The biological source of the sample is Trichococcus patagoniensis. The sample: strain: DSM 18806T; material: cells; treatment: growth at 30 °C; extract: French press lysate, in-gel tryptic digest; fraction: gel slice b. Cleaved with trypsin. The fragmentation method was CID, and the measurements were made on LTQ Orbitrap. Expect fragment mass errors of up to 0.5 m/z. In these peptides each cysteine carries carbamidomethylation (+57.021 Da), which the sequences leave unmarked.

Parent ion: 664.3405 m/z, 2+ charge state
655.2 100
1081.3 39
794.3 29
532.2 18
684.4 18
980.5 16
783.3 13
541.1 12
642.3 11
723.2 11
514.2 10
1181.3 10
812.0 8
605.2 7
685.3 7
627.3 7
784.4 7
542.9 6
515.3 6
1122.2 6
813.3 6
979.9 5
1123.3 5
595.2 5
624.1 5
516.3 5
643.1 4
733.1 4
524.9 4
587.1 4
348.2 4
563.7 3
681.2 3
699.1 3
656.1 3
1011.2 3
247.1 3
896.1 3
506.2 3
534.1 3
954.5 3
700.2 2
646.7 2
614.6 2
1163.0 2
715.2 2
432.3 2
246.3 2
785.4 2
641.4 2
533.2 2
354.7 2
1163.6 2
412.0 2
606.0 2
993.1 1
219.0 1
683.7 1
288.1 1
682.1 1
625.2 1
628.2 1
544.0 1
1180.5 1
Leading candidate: VFTWAQYDAVK (99%)
Matched intensity: 59%
Bonds covered: 7 of 10
Order not fixed by the main ion series: Y7-V10
Matched peaks: 219.0 a2, 247.1 b2, 348.2 b3, 506.2 a4, 532.2 y9-H2O 2+, 534.1 b4, 541.1 y9 2+, 587.1 b5-H2O, 595.2 y5, 605.2 b5, 606.0 b5 M+1, 614.6 y10 2+, 655.2 precursor-H2O 2+, 715.2 b6-H2O, 723.2 y6, 794.3 y7, 980.5 y8, 1081.3 y9, 1181.3 b10